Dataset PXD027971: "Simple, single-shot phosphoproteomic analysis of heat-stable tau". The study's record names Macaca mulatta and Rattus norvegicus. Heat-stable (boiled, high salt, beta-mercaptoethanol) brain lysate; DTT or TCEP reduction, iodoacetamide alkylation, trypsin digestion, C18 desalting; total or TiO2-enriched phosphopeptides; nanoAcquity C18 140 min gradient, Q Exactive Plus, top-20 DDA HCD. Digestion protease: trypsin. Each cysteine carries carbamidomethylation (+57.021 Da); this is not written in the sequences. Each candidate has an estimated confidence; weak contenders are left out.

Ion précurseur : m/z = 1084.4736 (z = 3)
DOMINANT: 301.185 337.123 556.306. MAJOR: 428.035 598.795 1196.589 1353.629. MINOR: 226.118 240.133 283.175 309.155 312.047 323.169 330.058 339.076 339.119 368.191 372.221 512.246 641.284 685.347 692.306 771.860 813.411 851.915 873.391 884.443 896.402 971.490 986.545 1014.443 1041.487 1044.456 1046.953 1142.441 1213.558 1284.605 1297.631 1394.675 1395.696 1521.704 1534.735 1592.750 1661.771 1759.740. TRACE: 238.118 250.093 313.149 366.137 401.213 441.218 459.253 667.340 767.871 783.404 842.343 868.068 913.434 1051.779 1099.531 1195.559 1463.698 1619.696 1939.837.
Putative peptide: AKPAAQSEEETAAS(ph)PAAS(ph)PTPQSAQEPSAPGK
Probability correct: 0.99
Next best: n/a
Modifications: phosphorylation on S14 and phosphorylation on S18 | Precursor mass error: -2.4 ppm | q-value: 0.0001 | Protein: Eukaryotic translation initiation factor 3 subunit B (Eif3b, Q4G061) | Protein positions: 62-93 | Order not fixed by the main ion series: A1-E8, T11-A12, S14-A16, A17-S18, P30-K32
Fragment assignments:
226.118 → internal-PQ
240.133 → internal-PAA
283.175 → y3-H2O+
301.185 → y3+
313.149 → internal-PQS
368.191 → internal-PAAQ
372.221 → y4+
459.253 → y5+
512.246 → b10-H2O++
556.306 → y6+
598.795 → y12++
641.284 → internal-PQSAQE
667.340 → y7-H2O+
685.347 → y7+
767.871 → y16-H3PO4++
783.404 → b8+
813.411 → y8+
851.915 → y18-H3PO4++
884.443 → y9+
971.490 → y10+
1041.487 → b10+
1099.531 → y11+
1195.559 → b12-H2O+
1196.589 → y12+
1213.558 → b12+
1284.605 → b13+
1297.631 → y13+
1353.629 → b14-H3PO4+
1394.675 → y14+
1463.698 → y15-H3PO4+
1521.704 → b16-H3PO4+
1534.735 → y16-H3PO4+
1592.750 → b17-H3PO4+
1619.696 → b16+
1759.740 → b18-H3PO4+